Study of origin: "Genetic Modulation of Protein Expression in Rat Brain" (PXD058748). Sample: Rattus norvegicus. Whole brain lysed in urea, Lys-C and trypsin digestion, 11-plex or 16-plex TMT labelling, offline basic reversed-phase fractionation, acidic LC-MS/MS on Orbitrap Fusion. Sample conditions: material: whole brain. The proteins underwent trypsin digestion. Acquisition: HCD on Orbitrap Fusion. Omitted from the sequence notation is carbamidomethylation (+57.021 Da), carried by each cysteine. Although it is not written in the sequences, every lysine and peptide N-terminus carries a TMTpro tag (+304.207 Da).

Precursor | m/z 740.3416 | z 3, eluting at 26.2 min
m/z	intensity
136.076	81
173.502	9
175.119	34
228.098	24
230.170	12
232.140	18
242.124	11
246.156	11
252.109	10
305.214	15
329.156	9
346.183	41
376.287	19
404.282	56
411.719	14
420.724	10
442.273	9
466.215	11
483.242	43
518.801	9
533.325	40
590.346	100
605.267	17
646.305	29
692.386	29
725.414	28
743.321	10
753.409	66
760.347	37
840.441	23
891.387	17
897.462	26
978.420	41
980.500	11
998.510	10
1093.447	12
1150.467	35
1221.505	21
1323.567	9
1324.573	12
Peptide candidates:
1) VEGYSGTAGDSMNYHNGR 99%
Molecular formula: C86[13C]7H140N26[15N]2O33S | Calculated monoisotopic mass: 2218.0034 Da | Precursor mass error: -0.2 ppm | Share of listed intensity explained: 84% | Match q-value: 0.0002 | Residues whose order the peaks leave open: none
Ions assigned:
imm. Y: 136.08
y1: 175.12
y2: 232.14
y4++: 242.12
HN internal: 252.11
cleaved tag: 305.21
y3-NH3: 329.16
y3: 346.18
a1: 376.29
b1: 404.28
y4-NH3: 466.22
y4: 483.24
b2: 533.33
b3: 590.35
y5: 646.31
a4: 725.41
y6-NH3: 743.32
b4: 753.41
y6: 760.35
b5: 840.44
y7: 891.39
b6: 897.46
y8: 978.42
b7-H2O: 980.50
b7: 998.51
y9: 1093.45
y10: 1150.47
y11: 1221.51